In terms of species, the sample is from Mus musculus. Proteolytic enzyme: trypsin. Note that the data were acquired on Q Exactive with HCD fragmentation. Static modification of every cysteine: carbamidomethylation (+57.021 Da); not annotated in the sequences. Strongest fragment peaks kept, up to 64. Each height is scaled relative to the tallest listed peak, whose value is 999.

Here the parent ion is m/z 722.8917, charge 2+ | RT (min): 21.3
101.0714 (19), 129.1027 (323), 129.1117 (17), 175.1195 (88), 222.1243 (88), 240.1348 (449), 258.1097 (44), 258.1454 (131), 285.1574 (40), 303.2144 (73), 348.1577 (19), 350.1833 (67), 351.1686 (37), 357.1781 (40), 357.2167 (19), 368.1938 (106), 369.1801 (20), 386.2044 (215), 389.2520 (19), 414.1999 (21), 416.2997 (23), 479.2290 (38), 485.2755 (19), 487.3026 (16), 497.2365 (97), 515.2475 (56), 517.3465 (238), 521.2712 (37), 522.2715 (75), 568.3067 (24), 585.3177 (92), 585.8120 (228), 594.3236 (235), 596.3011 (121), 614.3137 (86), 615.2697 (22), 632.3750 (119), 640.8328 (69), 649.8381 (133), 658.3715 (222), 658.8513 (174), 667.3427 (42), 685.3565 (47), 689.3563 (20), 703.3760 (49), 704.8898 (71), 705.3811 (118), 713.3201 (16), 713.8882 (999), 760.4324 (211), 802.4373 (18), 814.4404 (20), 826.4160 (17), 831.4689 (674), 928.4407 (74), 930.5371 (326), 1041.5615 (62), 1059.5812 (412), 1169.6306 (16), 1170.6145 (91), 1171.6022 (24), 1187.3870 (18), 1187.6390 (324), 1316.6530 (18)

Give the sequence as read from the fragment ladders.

The precursor m/z of 722.8917 at charge 2+ translates to a neutral mass of 1443.769 Da.

Beginning at water plus a proton (19.018), read the y ions from the C-terminus:
y2 303.2144: +284.1966 = tentatively K + R, order unknown
y3 416.2997: +113.0853 = L/I
y4 517.3465: +101.0468 = T
y5 632.3750: +115.0285 = D
y6 760.4324: +128.0574 = Q
y7 831.4689: +71.0365 = A
y8 930.5371: +99.0682 = V
y9 1059.5812: +129.0441 = E
y10 1187.6390: +128.0578 = Q
Interval from the last y ion to the full peptide (MH+): 257.14 = tentatively E + K, or R + T, order unknown

In the b series, reading runs from the N-terminus and begins at a proton (1.007):
b2 258.1454: +257.1381 = tentatively E + K, or R + T, order unknown
b3 386.2044: +128.0590 = Q
b4 515.2475: +129.0431 = E
b5 614.3137: +99.0662 = V
b6 685.3565: +71.0428 = A
b8 928.4407: +243.0842 = tentatively D + Q, or E + N, or G + W, order unknown

So far the sequence reads <257.1381>QEVAQDTL<284.1966>, with masses in place of the unread parts. L stands for leucine or isoleucine, which have the same mass.

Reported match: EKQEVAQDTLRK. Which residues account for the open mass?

257.1381 Da is EK, whose residues add up to 257.138.
284.1966 Da is RK, whose residues add up to 284.196.
Its calculated mass is 1443.768 Da, and the precursor gives 1443.769.

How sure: very strong, 99%
Interpreted peaks: 101.0714 (immonium Q); 129.1027 (y1-H2O); 240.1348 (b2-H2O); 258.1097 (internal QE); 258.1454 (b2); 303.2144 (y2); 357.1781 (internal QEV); 368.1938 (b3-H2O); 369.1801 (b3-NH3); 386.2044 (b3); 414.1999 (internal VAQD); 416.2997 (y3); 485.2755 (internal KQEV); 497.2365 (b4-H2O); 515.2475 (b4); 517.3465 (y4); 585.3177 (y10-H2O++); 585.8120 (y10-NH3++); 594.3236 (y10++); 596.3011 (b5-H2O); 614.3137 (b5); 632.3750 (y5); 640.8328 (b11-H2O++); 649.8381 (b11++); 658.3715 (y11++); 667.3427 (b6-H2O); 685.3565 (b6); 713.8882 (p-H2O++); 760.4324 (y6); 814.4404 (y7-NH3); 831.4689 (y7); 928.4407 (b8); 930.5371 (y8); 1041.5615 (y9-H2O); 1059.5812 (y9); 1169.6306 (y10-H2O); 1170.6145 (y10-NH3); 1187.6390 (y10)